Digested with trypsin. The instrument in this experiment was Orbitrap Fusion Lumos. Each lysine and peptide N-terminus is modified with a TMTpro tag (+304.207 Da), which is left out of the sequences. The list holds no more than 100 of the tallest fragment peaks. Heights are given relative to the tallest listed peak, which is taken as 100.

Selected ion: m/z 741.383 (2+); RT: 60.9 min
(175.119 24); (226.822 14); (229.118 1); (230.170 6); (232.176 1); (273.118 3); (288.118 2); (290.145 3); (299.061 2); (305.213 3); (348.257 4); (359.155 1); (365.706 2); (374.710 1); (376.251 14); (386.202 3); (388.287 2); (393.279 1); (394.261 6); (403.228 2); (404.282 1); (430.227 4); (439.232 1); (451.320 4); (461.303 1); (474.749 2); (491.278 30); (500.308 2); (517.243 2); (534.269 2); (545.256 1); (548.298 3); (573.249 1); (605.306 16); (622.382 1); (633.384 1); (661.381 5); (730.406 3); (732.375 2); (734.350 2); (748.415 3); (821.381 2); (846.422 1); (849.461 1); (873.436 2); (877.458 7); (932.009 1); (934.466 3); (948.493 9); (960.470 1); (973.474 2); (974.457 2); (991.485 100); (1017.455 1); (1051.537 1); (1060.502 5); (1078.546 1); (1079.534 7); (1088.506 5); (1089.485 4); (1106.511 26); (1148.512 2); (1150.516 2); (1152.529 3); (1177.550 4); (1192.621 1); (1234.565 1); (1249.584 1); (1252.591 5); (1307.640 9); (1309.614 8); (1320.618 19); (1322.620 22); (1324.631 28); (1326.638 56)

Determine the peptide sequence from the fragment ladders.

The precursor's neutral mass is 1480.751 Da, given m/z 741.383 and charge 2+.

We read the y series from the C-terminus, starting from water plus a proton (19.018):
y1 175.119: +156.101 = R
y2 290.145: +115.026 = D
y3 403.228: +113.083 = L/I
y4 534.269: +131.041 = M
y5 605.306: +71.037 = A
y6 734.350: +129.044 = E
y7 821.381: +87.031 = S
y8 934.466: +113.085 = L/I
y9 991.485: +57.019 = G
y10 1106.511: +115.026 = perhaps D
Between the last y ion and the whole peptide (MH+): 375.25 = A with the terminal +304.21

Take a proton (1.007) as the start and read the b series from the N-terminus:
b1 376.251: +375.244 = A with the terminal +304.21
b2 491.278: +115.027 = perhaps D
b3 548.298: +57.020 = G
b4 661.381: +113.083 = L/I
b5 748.415: +87.034 = S
b6 877.458: +129.043 = E
b7 948.493: +71.035 = A
b8 1079.534: +131.041 = M
b9 1192.621: +113.087 = L/I
b10 1307.640: +115.019 = D
MH+ less water exceeds the last b ion by 156.11, corresponding to R

From these steps alone: A[115.027]GLSEAMLDR. Each L may be isoleucine.

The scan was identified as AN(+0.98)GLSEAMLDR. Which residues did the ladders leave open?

N(+0.98) weighs 115.027, for the gap of 115.027.
The whole peptide comes to 1480.752 Da, against 1480.751 measured.

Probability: 99%
Matched peaks:
991.485	y9
491.278	b2
1106.511	y10
175.119	y1
605.306	y5
376.251	b1
948.493	b7
1307.640	b10
877.458	b6
1079.534	b8
661.381	b4
1088.506	y10-H2O
1089.485	y10-NH3
348.257	a1
730.406	b5-H2O
305.213	whole tag
386.202	y3-NH3
934.466	y8
748.415	b5
290.145	y2
548.298	b3
273.118	y2-NH3
732.375	prec-H2O++
973.474	y9-H2O
821.381	y7
534.269	y4
734.350	y6
403.228	y3
288.118	int. SEA
517.243	y4-NH3
974.457	y9-NH3
1192.621	b9
1051.537	a8
849.461	a6
633.384	a4
229.118	int. LD